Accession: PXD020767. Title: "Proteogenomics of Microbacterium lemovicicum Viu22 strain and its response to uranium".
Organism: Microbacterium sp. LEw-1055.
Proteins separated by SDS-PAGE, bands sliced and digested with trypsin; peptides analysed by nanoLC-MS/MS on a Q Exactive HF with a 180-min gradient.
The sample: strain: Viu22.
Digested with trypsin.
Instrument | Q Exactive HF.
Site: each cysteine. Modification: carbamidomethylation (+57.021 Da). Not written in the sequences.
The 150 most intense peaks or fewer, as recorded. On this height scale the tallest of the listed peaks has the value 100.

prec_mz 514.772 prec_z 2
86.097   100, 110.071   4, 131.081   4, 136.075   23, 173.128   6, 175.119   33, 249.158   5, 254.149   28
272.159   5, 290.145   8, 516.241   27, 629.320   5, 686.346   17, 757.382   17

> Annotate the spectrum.
immonium L/I 86.097
a2 131.081
y1 175.119
b3-18 254.149
b3 272.159
y2 290.145
y5 629.320
y6 686.346
y7 757.382

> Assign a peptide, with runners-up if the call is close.
ASLAGLPEDR (99%)

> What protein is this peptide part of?
dTDP-glucose 4,6-dehydratase (NS220_11990, A0A147EVQ8, Microbacterium testaceum), residues 42 to 51 (other genes whose proteins hold it: 1).

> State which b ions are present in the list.
b3.